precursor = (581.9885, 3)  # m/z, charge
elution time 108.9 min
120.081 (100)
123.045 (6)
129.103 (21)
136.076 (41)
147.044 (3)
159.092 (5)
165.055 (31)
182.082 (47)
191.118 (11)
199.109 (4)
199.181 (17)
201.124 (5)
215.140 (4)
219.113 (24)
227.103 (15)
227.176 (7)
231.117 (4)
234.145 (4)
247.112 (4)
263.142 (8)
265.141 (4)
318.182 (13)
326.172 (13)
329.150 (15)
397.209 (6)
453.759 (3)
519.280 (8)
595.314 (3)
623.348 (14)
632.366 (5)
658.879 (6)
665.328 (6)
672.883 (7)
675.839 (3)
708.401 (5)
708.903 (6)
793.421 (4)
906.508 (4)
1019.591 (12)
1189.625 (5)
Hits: {"ILKGELDHLPEVAFY": "99%"}
Modified residues: none
Elemental formula: C83H126N18O23
Explained intensity: 72%
Cleavages seen: 7 of 14
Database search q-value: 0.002
Source protein: ATP synthase subunit beta (NEMVEDRAFT_v1g230667, A7SPP0)
Measured neutral mass: 1742.944 Da
Cleavage: one end was not made by the enzyme
Order taken from the database: K3-H8, P10-E11
What each peak is: imm(F) (120.081) | imm(Y) (136.076) | y1 (182.082) | internal AF-CO (191.118) | internal PE-CO (199.109) | a2 (199.181) | internal AF (219.113) | internal PE (227.103) | b2 (227.176) | internal VAF (318.182) | internal PEV (326.172) | y2 (329.150) | internal PEVA (397.209) | b8^2+ (453.759) | b11^2+ (623.348) | b12^2+ (672.883) | b13^2+ (708.401) | b13^2+ 13C (708.903) | b8 (906.508) | b9 (1019.591)

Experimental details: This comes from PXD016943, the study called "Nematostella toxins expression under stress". Sample: Nematostella vectensis. Experimental condition: material: whole polyps (3 females pooled); strain: North Carolina population; treatment: control (20 °C, normal conditions). The digesting enzyme was trypsin. Instrument = Q Exactive; fragmentation = HCD.